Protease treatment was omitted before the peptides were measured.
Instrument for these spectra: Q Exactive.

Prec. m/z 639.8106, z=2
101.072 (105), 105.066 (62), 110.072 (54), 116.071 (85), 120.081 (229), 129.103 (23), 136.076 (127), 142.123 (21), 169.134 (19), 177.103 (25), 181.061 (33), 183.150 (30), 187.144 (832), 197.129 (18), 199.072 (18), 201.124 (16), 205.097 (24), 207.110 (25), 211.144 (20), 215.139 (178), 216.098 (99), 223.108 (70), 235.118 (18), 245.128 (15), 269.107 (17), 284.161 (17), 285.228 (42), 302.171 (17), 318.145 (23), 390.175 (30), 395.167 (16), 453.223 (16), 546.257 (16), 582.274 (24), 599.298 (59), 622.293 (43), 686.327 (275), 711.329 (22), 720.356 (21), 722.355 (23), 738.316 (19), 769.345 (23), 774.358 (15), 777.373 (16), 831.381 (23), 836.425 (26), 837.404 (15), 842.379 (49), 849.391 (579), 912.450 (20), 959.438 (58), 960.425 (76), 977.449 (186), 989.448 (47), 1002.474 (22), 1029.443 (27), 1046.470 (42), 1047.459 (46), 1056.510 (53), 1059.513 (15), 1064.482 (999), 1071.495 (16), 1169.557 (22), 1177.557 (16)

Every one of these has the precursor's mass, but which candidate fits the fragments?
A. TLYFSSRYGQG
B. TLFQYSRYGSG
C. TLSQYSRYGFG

Selected: C, TLSQYSRYGFG.

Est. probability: 99%
Assigned peaks:
| m/z | ion |
|---|---|
| 223.108 | y2 |
| 599.298 | y5 |
| 686.327 | y6 |
| 849.391 | y7 |
| 977.449 | y8 |
| 1064.482 | y9 |
| 1177.557 | y10 |
| 215.139 | b2 |
| 302.171 | b3 |
| 836.425 | b7 |
| 1056.510 | b9 |
| 205.097 | y2-18 |
| 831.381 | y7-18 |
| 959.438 | y8-18 |
| 960.425 | y8-17 |
| 1046.470 | y9-18 |
| 1047.459 | y9-17 |
| 197.129 | b2-18 |
| 284.161 | b3-18 |
| 187.144 | a2 |
| 201.124 | internal-LS |
| 216.098 | internal-SQ |
| 101.072 | Imm-Q |
| 120.081 | Imm-F |
| 136.076 | Imm-Y |